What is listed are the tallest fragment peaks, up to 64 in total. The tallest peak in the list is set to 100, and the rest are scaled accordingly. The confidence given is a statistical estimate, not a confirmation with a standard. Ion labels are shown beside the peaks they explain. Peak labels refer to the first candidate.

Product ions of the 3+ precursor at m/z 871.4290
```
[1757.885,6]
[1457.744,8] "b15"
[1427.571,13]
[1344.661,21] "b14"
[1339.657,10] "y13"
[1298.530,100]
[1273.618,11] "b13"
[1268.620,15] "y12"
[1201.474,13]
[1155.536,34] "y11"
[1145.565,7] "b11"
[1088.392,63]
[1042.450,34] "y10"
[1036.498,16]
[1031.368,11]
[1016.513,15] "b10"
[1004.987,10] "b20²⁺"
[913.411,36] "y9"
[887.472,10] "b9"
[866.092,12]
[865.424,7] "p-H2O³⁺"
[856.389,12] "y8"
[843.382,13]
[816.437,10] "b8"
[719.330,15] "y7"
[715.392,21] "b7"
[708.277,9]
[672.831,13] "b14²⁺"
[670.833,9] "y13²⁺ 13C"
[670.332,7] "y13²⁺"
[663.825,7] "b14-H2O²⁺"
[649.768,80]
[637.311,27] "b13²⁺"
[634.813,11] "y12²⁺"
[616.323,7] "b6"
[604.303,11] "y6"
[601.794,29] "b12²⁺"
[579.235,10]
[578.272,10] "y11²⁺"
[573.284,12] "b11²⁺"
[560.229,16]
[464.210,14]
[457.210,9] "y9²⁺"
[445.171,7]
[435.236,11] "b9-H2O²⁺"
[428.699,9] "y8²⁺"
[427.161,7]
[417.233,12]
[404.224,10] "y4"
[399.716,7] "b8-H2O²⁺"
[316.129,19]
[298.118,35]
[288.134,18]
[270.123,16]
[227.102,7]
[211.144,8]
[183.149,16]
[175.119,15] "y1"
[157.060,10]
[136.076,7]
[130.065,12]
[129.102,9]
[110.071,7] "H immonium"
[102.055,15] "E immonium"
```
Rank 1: RAGTMVVTAEEGAALLEGHDAEAGTR (prob. 0.99)
Modifications: none; Theoretical neutral mass: 2611.2660 Da; Precursor mass error: -0.3 ppm; Matched intensity: 47%; Protein match: HIV Tat-specific factor 1-like (LOC116301984, A0A6P8IJX9); Residues: 119-144
Probably mixed in: EWEPLGC[Carbamidomethyl]YEDSSDR/2 at m/z 871.85, with b2 316.129, b3 445.171, y4 464.210, y5 579.235, y6 708.277, y8 1031.368, y9 1088.392, y10 1201.474, y11 1298.530, y12 1427.571

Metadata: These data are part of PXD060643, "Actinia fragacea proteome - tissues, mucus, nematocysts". This one is from Actinia fragacea. Conditions of this sample: extract: SDT buffer protein extract, trypsin digest. Enzyme: trypsin. Acquisition instrument: Q Exactive HF.